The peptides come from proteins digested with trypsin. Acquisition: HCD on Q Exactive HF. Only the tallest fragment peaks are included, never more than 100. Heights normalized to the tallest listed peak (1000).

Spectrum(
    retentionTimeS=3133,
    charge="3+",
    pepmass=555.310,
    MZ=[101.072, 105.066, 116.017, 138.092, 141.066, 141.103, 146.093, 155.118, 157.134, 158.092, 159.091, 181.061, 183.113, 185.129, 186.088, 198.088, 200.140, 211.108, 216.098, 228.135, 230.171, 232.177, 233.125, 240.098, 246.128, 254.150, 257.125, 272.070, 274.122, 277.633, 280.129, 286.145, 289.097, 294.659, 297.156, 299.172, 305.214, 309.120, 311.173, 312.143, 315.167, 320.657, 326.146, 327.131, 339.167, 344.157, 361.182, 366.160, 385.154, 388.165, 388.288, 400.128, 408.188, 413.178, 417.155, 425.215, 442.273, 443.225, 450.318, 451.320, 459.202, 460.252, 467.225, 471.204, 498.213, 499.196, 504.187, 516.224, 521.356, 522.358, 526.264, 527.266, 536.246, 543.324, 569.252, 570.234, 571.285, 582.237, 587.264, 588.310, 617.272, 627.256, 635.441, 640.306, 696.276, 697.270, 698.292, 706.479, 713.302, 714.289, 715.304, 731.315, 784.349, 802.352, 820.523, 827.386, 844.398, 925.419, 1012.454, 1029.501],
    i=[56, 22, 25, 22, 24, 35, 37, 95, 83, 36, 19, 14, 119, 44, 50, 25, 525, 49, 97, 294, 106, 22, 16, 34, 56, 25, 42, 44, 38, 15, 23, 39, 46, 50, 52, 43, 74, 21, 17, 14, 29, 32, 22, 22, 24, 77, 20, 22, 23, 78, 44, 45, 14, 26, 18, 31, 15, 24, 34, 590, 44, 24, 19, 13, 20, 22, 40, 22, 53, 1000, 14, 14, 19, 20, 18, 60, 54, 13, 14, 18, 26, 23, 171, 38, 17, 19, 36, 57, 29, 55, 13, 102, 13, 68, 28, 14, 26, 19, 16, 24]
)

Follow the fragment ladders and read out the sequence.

The precursor at m/z 555.310 with charge 3+ has a neutral mass of 1662.908 Da.

y series, C-terminal end first, starting from the mass of water plus a proton (19.018):
y1 451.320: +432.302 = K(+304.21)
y2 522.358: +71.038 = A
y3 635.441: +113.083 = L/I
y4 706.479: +71.038 = A
y5 820.523: +114.044 = N
Subtract the last y ion from the whole peptide (MH+): 843.39 = an unassigned stretch

b series read N-terminus first; origin at a proton (1.007):
b2 228.135: +227.128 = perhaps A + R, or L/I + N, or Q + V (order unknown)
b3 315.167: +87.032 = S
b4 443.225: +128.058 = Q
b5 571.285: +128.060 = Q
b6 731.315: +160.030 = C(+57.02)
b7 844.398: +113.083 = L/I

That gives [227.128 Da]SQQC(+57.02)LNALAK(+304.21); these steps do not settle the rest. L is written for L/I.

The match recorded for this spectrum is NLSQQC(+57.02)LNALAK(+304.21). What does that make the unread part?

NL accounts for the 227.128 gap (calc. 227.127).
The whole peptide comes to 1662.905 Da, against 1662.908 measured.

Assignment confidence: firm
Peak identities:
ion	m/z
imm(Q)	101.072
internal AL-CO	157.134
internal NA-CO	158.092
internal AL	185.129
internal NA	186.088
internal SQ-H2O	198.088
a2	200.140
b2-NH3	211.108
internal SQ	216.098
b2	228.135
internal C(+57.02)L-CO	246.128
internal QQ	257.125
internal C(+57.02)L	274.122
internal QC(+57.02)	289.097
b3-H2O	297.156
internal LNA	299.172
intact tag	305.214
b3	315.167
internal SQQ-H2O	326.146
internal SQQ	344.157
internal C(+57.02)LN	388.165
internal QQC(+57.02)	417.155
b4-H2O	425.215
b4	443.225
y1	451.320
internal C(+57.02)LNA	459.202
internal SQQC(+57.02)	504.187
internal QC(+57.02)LN	516.224
y2	522.358
b5	571.285
y3	635.441
y4	706.479
b6-H2O	713.302
b6-NH3	714.289
b6	731.315
y5	820.523
b7	844.398
b9-NH3	1012.454